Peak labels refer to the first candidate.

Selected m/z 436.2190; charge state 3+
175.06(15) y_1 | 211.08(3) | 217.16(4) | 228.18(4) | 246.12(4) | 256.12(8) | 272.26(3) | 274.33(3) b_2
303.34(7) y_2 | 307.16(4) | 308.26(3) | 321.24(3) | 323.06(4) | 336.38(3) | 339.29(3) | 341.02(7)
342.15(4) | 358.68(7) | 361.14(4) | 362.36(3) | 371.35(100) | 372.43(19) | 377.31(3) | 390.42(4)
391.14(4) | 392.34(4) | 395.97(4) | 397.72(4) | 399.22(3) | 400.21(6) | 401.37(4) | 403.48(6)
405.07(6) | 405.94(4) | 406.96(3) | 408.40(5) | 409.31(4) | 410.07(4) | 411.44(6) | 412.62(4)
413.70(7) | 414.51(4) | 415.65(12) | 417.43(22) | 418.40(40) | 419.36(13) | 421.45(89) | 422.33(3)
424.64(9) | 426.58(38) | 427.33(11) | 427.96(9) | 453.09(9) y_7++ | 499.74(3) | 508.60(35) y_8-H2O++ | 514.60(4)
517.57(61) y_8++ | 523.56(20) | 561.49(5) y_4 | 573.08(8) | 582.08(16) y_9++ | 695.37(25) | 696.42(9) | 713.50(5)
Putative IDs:
1. [Carbamidomethyl]-SEENTKEEKR: highly likely
PTMs: carbamidomethylation on the N-terminus; Explained intensity: 20%; Bond coverage: 6 of 9; Protein match: Hsc70-interacting protein (St13, Q99L47)

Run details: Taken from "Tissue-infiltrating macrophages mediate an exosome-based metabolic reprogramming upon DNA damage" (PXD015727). The sample was obtained from Mus musculus. Serum-free BMDM media (24 h) concentrated with Amicon filters, 10% SDS-PAGE, lane cut into 16 slices, in-gel trypsin digestion; nLC-ESI-MS/MS on LTQ-Orbitrap XL with Easy nLC, C18 Reprosil column, water-acetonitrile gradient. Experimental condition: run type: fraction series; material: bone marrow-derived macrophage conditioned medium; medium: serum-free medium; time: 24 hours culture; extract: SDS-PAGE gel slices, in-gel trypsin digest. Protease used: trypsin. MS2 resolution: low (0.5 m/z tolerance).